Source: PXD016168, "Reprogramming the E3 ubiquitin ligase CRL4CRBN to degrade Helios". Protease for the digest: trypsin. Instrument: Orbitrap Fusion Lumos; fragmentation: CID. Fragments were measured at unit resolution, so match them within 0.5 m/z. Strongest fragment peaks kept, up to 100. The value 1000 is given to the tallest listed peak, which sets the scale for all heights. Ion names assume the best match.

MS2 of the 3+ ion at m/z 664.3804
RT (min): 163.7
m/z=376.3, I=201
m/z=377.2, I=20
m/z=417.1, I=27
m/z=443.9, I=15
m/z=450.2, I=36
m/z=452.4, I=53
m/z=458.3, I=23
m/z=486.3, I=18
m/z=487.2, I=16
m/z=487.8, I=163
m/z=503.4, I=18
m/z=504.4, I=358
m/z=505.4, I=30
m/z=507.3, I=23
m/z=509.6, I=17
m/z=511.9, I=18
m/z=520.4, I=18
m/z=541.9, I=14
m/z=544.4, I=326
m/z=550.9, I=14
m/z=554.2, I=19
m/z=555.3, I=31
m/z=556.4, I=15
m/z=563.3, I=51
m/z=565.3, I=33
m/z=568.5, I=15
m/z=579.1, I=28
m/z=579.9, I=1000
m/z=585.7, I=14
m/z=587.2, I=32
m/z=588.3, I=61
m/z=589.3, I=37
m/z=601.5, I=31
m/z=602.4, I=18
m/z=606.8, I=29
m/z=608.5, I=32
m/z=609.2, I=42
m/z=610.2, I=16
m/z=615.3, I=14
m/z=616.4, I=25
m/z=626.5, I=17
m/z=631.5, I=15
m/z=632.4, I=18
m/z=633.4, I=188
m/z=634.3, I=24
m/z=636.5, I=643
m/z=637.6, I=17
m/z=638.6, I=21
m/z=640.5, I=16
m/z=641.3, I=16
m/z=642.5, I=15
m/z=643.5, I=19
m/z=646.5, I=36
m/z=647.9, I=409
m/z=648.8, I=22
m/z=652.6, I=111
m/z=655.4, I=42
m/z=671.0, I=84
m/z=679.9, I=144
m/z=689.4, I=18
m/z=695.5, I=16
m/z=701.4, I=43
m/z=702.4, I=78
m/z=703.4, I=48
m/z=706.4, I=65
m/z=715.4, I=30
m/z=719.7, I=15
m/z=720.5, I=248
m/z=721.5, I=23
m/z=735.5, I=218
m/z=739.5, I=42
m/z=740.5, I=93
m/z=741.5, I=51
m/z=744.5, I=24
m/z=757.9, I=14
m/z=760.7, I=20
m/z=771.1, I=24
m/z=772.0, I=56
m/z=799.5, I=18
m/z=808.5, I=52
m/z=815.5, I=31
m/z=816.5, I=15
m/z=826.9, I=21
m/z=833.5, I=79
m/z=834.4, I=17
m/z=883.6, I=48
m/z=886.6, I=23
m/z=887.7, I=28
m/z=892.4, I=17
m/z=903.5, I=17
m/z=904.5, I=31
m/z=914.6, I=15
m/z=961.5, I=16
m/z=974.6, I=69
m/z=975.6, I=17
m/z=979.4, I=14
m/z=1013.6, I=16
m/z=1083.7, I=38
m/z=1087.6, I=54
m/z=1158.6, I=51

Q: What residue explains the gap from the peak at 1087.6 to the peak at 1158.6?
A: Subtraction gives 71.0, which matches the residue mass of alanine (A) (71.0).

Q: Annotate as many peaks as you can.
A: 376.3 is y1, 504.4 is y2, 633.4 is y3, 720.5 is y4, 833.5 is y5, 904.5 is y6, 974.6 is b7, 487.8 is b7^2+, 1087.6 is b8, 544.4 is b8^2+, 1158.6 is b9, 579.9 is b9^2+, 636.5 is b10^2+, 679.9 is b11^2+, 808.5 is b13^2+, 702.4 is y4-18, 671.0 is b11-18^2+, 735.5 is b12-18^2+, 377.2 is y1 isotope, 505.4 is y2 isotope, 634.3 is y3 isotope, 721.5 is y4 isotope, 834.4 is y5 isotope, 975.6 is b7 isotope

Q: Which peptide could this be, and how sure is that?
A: (tmt)-LQMTEAALALSEQK(tmt), very strong

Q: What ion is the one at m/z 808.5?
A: Ion: b13^2+. m/z: 808.5. Corresponds to the first 13 residues (LQMTEAALALSEQ), charge 2+.

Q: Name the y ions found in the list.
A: y1, y2, y3, y4, y5 and y6.

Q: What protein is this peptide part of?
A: Leucine-rich repeat-containing protein 45 (LRRC45, Q96CN5), residues 305 to 318.

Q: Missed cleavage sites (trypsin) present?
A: No site was missed.